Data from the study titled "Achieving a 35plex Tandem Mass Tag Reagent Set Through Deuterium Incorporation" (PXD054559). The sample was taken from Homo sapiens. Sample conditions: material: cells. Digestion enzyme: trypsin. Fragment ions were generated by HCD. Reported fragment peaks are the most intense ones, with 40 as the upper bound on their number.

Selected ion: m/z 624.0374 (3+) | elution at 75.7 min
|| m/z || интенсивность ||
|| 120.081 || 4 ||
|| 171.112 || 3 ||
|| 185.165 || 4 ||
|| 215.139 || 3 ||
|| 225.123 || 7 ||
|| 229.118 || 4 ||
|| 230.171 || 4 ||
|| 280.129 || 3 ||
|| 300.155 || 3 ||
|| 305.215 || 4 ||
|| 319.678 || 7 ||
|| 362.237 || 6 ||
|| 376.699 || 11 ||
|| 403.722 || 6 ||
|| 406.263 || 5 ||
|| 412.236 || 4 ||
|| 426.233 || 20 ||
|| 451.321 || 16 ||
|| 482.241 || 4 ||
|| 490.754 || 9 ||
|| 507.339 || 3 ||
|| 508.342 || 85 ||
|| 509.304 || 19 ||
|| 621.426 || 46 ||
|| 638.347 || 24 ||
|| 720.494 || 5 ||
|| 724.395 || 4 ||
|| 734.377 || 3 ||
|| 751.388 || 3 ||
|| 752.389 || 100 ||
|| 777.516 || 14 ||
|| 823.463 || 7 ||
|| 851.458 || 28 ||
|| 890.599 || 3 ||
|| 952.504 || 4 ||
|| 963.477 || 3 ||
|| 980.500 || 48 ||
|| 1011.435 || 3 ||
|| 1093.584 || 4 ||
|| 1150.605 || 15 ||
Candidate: [+304.2071]-GFENVELGVIGK[+304.2071] (0.99)
Modified residues: a TMTpro tag on the N-terminus and a TMTpro tag on K12; Precursor error: +2.5 ppm; Explained intensity: 83%; Bond coverage: 11 of 11; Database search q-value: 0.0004; From protein: Protein FAM177A1 (FAM177A1, Q8N128); Protein positions: 38-49; Measured neutral mass: 1869.090 Da
Fragment annotation: 120.081: Imm-F, 171.112: LG internal, 229.118: VE internal, 300.155: ELG internal, 305.215: intact tag, 362.237: b1, 451.321: y1, 508.342: y2, 509.304: b2, 621.426: y3, 638.347: b3, 720.494: y4, 724.395: a4, 734.377: b4-H2O, 752.389: b4, 777.516: y5, 823.463: a5, 851.458: b5, 890.599: y6, 952.504: a6, 963.477: b6-NH3, 980.500: b6, 1093.584: b7, 1150.605: b8